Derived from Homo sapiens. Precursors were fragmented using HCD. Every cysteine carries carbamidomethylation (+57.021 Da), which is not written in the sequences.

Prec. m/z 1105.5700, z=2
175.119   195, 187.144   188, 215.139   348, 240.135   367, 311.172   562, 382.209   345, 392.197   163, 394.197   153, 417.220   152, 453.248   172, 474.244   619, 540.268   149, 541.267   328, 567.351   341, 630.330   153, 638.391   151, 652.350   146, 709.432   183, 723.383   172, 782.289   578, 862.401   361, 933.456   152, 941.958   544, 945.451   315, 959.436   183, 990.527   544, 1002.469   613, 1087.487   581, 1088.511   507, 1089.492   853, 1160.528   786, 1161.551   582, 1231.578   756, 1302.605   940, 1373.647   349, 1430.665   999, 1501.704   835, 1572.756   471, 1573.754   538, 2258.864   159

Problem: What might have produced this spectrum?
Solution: TLLPAAAAAGAAAASGGEEGVGGAGGR
Reliability: very high, 99%

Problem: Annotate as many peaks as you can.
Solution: 1430.665 y18; 1302.605 y16; 1089.492 y13; 1501.704 y19; 1160.528 y14; 1231.578 y15; 474.244 y6; 1002.469 y12; 311.172 int(PAAA); 941.958 y24^2; 1573.754 y20 iso1; 1572.756 y20; 240.135 int(PAA); 1373.647 y17; 215.139 b2; 382.209 int(PAAAA); 567.351 b6; 945.451 y11; 175.119 y1; 187.144 a2; 709.432 b8; 453.248 int(PAAAAA); 630.330 y8; 933.456 y24-NH3^2; 417.220 y5; 638.391 b7